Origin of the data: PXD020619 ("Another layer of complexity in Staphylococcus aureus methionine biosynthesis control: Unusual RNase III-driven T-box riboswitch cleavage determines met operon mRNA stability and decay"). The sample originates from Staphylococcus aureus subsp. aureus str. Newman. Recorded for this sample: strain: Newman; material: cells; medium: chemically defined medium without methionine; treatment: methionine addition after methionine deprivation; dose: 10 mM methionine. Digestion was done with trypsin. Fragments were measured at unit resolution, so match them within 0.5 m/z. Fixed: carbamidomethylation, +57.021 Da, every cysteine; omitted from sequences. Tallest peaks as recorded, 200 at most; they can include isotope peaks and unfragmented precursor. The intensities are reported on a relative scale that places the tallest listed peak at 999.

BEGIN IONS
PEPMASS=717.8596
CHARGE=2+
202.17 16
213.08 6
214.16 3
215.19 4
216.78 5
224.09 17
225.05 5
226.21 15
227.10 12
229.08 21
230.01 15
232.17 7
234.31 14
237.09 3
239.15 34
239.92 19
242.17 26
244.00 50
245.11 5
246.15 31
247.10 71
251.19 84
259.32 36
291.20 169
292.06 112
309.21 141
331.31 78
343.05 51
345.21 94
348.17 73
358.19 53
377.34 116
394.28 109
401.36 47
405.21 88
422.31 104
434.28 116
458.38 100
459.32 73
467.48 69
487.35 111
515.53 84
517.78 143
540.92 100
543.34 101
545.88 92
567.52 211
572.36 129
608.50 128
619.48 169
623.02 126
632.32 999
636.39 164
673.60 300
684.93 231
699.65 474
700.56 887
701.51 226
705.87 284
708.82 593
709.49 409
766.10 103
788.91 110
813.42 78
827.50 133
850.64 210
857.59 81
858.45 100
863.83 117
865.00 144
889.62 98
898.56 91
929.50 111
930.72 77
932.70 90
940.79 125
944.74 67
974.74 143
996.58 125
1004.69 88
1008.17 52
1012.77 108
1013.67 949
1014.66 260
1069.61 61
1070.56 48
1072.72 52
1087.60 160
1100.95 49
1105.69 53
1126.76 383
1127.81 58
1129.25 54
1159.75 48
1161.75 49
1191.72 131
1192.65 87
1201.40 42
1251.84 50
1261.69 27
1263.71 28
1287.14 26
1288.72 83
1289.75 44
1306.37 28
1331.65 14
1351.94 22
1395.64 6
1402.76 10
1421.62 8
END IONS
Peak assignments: 234.31 y2+; 348.17 y3+; 608.50 y5+; 850.64 y7+; 1013.67 y8+; 1126.76 y9+; 1263.71 y10+; 632.32 y10++; 309.21 b3+; 422.31 b4+; 699.65 b6+; 827.50 b7+; 974.74 b8+; 1087.60 b9+; 1288.72 b11+; 331.31 y3-NH3+; 996.58 y8-NH3+; 291.20 b3-H2O+; 405.21 b4-NH3+; 567.52 b5-H2O+; 1069.61 b9-H2O+; 394.28 a4+; 708.82 precursor-H2O++; 1014.66 y8+ iso1; 1127.81 y9+ iso1; 1289.75 b11+ iso1
Best candidate: GNHIYNQFINSK - secure, 99%
Modifications: none
Precursor error: -0.4 ppm
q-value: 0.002
Observed mass: 1433.705 Da
Termini: one end was not made by the enzyme
Stretches of unproven order: G1-N2